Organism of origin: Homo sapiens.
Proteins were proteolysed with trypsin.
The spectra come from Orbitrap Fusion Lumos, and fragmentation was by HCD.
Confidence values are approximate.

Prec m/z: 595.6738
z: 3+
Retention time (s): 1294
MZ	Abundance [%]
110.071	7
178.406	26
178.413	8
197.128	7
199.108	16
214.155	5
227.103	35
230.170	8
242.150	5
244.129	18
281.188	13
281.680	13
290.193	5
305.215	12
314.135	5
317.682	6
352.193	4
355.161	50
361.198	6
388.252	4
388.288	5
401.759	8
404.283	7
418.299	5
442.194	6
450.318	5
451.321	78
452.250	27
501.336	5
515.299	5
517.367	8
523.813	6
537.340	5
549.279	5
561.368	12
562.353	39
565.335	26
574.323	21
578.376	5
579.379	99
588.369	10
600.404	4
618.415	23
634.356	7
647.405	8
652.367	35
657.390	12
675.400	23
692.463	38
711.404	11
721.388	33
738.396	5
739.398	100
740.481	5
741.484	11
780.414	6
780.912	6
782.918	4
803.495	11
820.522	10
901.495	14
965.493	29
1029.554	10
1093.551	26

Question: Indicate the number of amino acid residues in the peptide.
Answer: It has 10 residues.

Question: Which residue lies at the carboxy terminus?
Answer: That is lysine (K).

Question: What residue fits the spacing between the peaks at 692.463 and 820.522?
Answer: The separation is 128.059, consistent with glutamine (Q) at residue mass 128.059.

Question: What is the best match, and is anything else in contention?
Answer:
#1 (+304.21)-M(+15.99)LSSPEQIQK(+304.21) - 0.99

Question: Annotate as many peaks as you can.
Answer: 199.108 [internal PE-CO] | 214.155 [internal QI-CO] | 227.103 [internal PE] | 242.150 [internal QI] | 281.680 [y(2)-NH3++] | 290.193 [y(2)++] | 305.215 [intact tag] | 314.135 [internal SPE] | 355.161 [internal PEQ] | 442.194 [internal SPEQ] | 451.321 [y(1)] | 452.250 [b(1)] | 501.336 [b(2)-CH4SO] | 515.299 [y(6)-NH3++] | 523.813 [y(6)++] | 537.340 [a(2)] | 561.368 [y(2)-H2O] | 562.353 [y(2)-NH3] | 565.335 [b(2)] | 579.379 [y(2)] | 588.369 [b(3)-CH4SO] | 634.356 [b(3)-H2O] | 652.367 [b(3)] | 675.400 [b(4)-CH4SO] | 692.463 [y(3)] | 711.404 [a(4)] | 721.388 [b(4)-H2O] | 739.398 [b(4)] | 803.495 [y(4)-NH3] | 820.522 [y(4)] | 901.495 [b(6)-CH4SO] | 965.493 [b(6)] | 1029.554 [b(7)-CH4SO] | 1093.551 [b(7)]

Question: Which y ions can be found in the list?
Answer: y1, y2, y3, y4 and y6.

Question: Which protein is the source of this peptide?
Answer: Exportin-2 (CSE1L, P55060), residues 100 to 109.

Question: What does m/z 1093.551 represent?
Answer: m/z: 1093.551 | Ion: b(7) | Description: the first 7 residues (MLSSPEQ), charge 1+